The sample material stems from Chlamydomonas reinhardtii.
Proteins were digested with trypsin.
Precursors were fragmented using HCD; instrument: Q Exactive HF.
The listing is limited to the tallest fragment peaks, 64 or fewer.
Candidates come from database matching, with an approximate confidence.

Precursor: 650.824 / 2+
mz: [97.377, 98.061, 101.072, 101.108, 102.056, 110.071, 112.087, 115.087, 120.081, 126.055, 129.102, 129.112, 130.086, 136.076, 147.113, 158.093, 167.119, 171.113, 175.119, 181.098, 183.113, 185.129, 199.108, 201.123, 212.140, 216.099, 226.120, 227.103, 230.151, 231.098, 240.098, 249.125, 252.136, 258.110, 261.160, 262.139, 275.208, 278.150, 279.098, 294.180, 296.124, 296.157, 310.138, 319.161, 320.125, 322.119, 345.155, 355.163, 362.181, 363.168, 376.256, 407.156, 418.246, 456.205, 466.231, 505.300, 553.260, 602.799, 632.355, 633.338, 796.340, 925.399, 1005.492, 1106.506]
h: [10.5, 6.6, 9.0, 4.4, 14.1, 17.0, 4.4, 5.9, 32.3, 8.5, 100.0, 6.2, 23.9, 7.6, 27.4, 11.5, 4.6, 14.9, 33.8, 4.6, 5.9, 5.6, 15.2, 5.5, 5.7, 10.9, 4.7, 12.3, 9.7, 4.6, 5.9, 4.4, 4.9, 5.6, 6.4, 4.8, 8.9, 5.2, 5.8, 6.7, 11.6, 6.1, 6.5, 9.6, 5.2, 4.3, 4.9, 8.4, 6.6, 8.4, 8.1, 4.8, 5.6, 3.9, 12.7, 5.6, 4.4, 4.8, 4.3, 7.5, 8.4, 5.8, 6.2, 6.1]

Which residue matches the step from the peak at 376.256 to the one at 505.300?
The interval measures 129.044 and matches glutamate (E), residue mass 129.043.

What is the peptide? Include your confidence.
{"PPTEQNEETKK": "98%"}

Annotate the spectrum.
101.072 Q immonium, 101.108 K immonium, 102.056 E immonium, 129.102 y1-H2O, 130.086 y1-NH3, 147.113 y1, 167.119 a2, 275.208 y2, 278.150 b3-H2O, 296.157 b3, 376.256 y3, 505.300 y4, 553.260 b5, 796.340 b7, 925.399 b8, 1005.492 y8

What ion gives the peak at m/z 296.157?
The ion b3 gives the peak at m/z 296.157; it corresponds to the first 3 residues (PPT), charge 1+.